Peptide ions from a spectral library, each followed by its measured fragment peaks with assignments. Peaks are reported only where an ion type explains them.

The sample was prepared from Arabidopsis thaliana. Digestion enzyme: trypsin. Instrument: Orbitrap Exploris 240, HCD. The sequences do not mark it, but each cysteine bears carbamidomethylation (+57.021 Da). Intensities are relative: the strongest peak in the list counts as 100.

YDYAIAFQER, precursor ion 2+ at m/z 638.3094
120.0810 [28] imm. F
136.0761 [100] imm. Y
157.1335 [9] internal AI-CO
158.0932 [3] y1-NH3
175.1192 [19] y1
185.1297 [6] internal AI
207.1134 [10] internal YA-CO
235.1079 [8] internal YA
251.1035 [12] a2
279.0986 [27] b2
304.1630 [3] y2
348.1938 [2] internal YAI
350.1371 [6] internal DYA
432.2200 [3] y3
442.1613 [15] b3
463.2222 [2] internal DYAI
513.1980 [4] b4
562.2604 [3] y4-NH3
579.2888 [20] y4
650.3276 [44] y5
746.3884 [3] y6-NH3
763.4125 [33] y6
834.4529 [27] y7
997.5096 [18] y8
1112.5249 [10] y9
Certainty: 99%

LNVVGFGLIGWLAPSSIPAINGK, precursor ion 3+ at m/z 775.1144
120.0812 [100] imm. F
129.1028 [15] y1-H2O
130.0865 [6] y1-NH3
147.1129 [18] y1
157.1340 [8] internal LA-CO
159.0921 [69] imm. W
169.0984 [9] internal AP
185.0928 [14] internal PS
185.1297 [7] internal LA
200.1430 [7] a2
204.1371 [8] y2
228.1352 [47] b2
244.1088 [12] internal GW
254.1144 [8] internal PSS-H2O
272.1249 [8] internal PSS
282.1831 [8] internal LAP
300.1789 [9] y6 2+
318.1792 [12] y3
327.2040 [19] b3
492.2796 [32] y10 2+
599.3570 [64] y6
799.4718 [12] y8
886.4966 [16] y9
983.5523 [58] y10
1054.5903 [16] y11
1156.6398 [8] b11
Certainty: 99%

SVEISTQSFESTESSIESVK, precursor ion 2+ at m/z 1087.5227
120.0817 [8] imm. F
129.1029 [8] y1-H2O
130.0871 [7] y1-NH3
147.1134 [15] y1
159.1131 [49] a2
169.0969 [4] b2-H2O
187.1084 [59] b2
201.1241 [9] internal IS
215.1403 [10] internal EI-CO
230.1138 [6] internal TQ
243.1360 [9] internal EI
298.1413 [5] b3-H2O
312.1563 [11] internal EIS-H2O
316.1512 [100] b3
330.1663 [5] internal EIS
333.2156 [16] y3
411.2235 [5] b4-H2O
429.2358 [23] b4
462.2570 [16] y4
516.2676 [6] b5
575.3387 [10] y5
662.3795 [5] y6
749.4040 [15] y7
878.4510 [11] y8
1066.5334 [26] y10
1108.5192 [4] b10
1177.5483 [6] b11-H2O
1195.5787 [33] y11
1342.6351 [25] y12
1429.6766 [46] y13
1540.7114 [9] y14-NH3
1557.7369 [16] y14
1658.7896 [16] y15
1745.8151 [25] y16
Certainty: 99%